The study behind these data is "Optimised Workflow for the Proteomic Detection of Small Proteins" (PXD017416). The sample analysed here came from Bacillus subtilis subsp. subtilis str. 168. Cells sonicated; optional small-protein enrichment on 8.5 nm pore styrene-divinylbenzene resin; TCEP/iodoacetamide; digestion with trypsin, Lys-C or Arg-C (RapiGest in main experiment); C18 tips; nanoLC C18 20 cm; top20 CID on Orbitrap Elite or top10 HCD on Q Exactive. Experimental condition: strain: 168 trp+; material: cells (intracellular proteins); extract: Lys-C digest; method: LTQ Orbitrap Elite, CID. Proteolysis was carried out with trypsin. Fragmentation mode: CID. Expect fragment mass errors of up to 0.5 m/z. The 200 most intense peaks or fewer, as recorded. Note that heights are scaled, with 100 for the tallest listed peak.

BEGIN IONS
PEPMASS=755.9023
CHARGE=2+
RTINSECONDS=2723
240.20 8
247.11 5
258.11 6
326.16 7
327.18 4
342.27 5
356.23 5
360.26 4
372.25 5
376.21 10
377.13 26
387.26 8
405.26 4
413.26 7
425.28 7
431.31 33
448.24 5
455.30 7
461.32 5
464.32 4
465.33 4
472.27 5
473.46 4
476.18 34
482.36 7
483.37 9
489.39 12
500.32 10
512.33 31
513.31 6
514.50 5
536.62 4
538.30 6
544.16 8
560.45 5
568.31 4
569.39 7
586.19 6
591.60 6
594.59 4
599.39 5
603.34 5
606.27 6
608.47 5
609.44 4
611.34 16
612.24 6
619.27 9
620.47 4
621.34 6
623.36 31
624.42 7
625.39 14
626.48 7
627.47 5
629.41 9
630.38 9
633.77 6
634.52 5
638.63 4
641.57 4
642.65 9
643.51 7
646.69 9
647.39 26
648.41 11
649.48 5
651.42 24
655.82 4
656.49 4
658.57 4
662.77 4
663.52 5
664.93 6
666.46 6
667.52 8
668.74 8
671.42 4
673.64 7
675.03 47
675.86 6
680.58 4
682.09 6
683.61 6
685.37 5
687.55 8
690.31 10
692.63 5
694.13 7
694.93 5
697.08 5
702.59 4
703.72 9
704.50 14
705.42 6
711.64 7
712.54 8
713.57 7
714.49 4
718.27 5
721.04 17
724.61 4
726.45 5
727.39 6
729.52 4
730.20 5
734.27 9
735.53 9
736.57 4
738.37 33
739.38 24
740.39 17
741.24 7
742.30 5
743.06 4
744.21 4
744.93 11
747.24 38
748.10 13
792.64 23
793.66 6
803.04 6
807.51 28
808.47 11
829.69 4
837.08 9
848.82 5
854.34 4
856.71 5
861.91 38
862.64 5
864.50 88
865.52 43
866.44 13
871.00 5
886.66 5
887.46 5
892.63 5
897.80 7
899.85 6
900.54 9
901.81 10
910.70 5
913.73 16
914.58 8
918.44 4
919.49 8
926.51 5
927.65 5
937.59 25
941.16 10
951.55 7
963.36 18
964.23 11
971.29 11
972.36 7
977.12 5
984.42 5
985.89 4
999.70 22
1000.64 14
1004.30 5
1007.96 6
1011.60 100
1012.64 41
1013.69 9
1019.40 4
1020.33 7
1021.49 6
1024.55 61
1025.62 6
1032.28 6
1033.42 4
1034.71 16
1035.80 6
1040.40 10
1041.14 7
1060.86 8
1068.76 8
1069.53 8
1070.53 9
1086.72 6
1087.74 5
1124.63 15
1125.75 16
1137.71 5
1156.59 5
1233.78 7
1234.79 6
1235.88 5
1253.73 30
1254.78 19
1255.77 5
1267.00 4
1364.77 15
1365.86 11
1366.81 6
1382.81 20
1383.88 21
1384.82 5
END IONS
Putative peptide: KEELFGPVVSFMK
Posterior probability: 99%
Lower-ranked matches: none in contention
Modifications: none
Calculated monoisotopic mass: 1509.7901 Da
Explained intensity: 35%
Backbone bonds with an ion: 11 of 12
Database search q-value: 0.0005
Source protein: Benzaldehyde dehydrogenase YfmT (yfmT, O06478)
Precursor neutral mass: 1509.790 Da
Peptide ends: one end was not made by the enzyme
Order not shown by the fragments: P7-V8
Peak annotations:
m/z 240.20: b2-H2O
m/z 258.11: b2
m/z 387.26: b3
m/z 425.28: y3
m/z 482.36: b4-H2O
m/z 483.37: b4-NH3
m/z 500.32: b4
m/z 512.33: y4
m/z 513.31: y4 isotope
m/z 611.34: y5
m/z 612.24: y5 isotope
m/z 629.41: b5-H2O
m/z 630.38: b5-NH3
m/z 647.39: b5
m/z 648.41: b5 isotope
m/z 704.50: b6
m/z 705.42: b6 isotope
m/z 747.24: prec-H2O^2
m/z 807.51: y7
m/z 808.47: y7 isotope
m/z 864.50: y8
m/z 865.52: y8 isotope
m/z 900.54: b8
m/z 999.70: b9
m/z 1000.64: b9 isotope
m/z 1011.60: y9
m/z 1012.64: y9 isotope
m/z 1069.53: b10-NH3
m/z 1086.72: b10
m/z 1087.74: b10 isotope
m/z 1124.63: y10
m/z 1233.78: b11
m/z 1234.79: b11 isotope
m/z 1253.73: y11
m/z 1254.78: y11 isotope
m/z 1364.77: b12
m/z 1365.86: b12 isotope
m/z 1382.81: y12
m/z 1383.88: y12 isotope